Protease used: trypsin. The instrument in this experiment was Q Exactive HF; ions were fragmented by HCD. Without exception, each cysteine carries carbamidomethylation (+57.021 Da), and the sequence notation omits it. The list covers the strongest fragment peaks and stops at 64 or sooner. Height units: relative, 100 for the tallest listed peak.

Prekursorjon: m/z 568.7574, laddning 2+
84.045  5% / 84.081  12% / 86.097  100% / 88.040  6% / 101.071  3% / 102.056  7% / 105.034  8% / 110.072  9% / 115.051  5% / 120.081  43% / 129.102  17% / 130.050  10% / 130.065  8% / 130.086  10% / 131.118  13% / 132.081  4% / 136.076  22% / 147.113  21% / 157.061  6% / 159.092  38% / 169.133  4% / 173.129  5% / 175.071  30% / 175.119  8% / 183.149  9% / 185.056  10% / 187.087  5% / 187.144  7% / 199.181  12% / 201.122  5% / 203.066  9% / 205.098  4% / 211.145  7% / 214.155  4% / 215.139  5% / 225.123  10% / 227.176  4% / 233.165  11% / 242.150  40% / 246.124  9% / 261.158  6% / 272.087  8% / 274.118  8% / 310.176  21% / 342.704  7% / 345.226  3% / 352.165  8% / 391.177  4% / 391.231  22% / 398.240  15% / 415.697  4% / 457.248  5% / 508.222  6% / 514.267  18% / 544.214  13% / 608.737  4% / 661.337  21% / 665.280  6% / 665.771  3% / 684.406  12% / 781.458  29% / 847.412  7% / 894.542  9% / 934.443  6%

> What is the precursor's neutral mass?
1135.500 Da = 2 × (m/z − 1.00728).

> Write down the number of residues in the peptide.
Residues: 9.

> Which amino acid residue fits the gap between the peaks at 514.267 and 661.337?
With a residue mass of 147.068, phenylalanine (F) matches the gap of 147.070.

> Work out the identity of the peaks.
147.11 -> y1; 310.18 -> y2; 457.25 -> y3; 514.27 -> y4; 661.34 -> y5; 847.41 -> y6; 934.44 -> y7; 203.07 -> b2; 129.10 -> y1-H2O; 130.09 -> y1-NH3; 415.70 -> y6-NH3++; 185.06 -> b2-H2O; 272.09 -> b3-H2O; 88.04 -> a1; 175.07 -> a2; 352.17 -> internal FGF; 391.18 -> internal WFG; 508.22 -> internal SSWF; 84.08 -> imm K-NH3; 120.08 -> imm F; 136.08 -> imm Y; 159.09 -> imm W

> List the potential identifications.
1. DSSWFGFYK: very strong

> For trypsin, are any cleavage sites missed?
No missed sites.

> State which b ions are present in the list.
b2.

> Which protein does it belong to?
Palmitoyl-protein thioesterase 1 (ppt-1, Q20390, Caenorhabditis elegans), residues 231 to 239.